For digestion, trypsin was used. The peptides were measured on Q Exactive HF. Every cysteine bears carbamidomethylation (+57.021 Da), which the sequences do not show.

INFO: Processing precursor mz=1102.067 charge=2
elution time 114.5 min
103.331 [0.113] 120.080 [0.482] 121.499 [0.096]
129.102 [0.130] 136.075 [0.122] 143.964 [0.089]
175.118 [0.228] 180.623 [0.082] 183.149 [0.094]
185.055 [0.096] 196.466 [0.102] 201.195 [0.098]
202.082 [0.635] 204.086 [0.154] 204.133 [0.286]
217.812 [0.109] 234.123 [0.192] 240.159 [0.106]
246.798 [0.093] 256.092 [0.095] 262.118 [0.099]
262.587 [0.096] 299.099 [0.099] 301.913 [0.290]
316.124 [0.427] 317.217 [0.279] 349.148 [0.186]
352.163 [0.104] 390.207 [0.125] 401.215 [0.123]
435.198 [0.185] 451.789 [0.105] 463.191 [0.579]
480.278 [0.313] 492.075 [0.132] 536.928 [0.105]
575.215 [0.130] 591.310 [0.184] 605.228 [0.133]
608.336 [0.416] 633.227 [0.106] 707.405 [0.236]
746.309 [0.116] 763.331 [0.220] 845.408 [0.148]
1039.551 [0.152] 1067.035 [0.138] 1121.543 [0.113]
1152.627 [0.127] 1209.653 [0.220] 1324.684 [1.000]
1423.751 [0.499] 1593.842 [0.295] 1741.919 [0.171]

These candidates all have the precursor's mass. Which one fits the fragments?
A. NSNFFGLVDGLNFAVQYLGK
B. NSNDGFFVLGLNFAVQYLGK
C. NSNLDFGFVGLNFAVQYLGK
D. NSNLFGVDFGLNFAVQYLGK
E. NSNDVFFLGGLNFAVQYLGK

The answer is A. Matched ions (b and y): 14 for A, 10 for B, 10 for C, 10 for D and 10 for E.

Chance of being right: 0.99
Peak identities:
1324.68  y12+
202.08  b2+
463.19  b4+
1423.75  y13+
120.08  immonium F
316.12  b3+
608.34  y5+
480.28  y4+
1593.84  y15+
204.13  y2+
317.22  y3+
707.41  y6+
1209.65  y11+
763.33  b7-NH3+
234.12  int NF-CO
349.15  int SNF
435.20  a4+
591.31  y5-NH3+
1039.55  y9+
129.10  y1-H2O+
1152.63  y10+
136.08  immonium Y
352.16  int FFG
299.10  b3-NH3+
262.12  int NF
185.06  b2-NH3+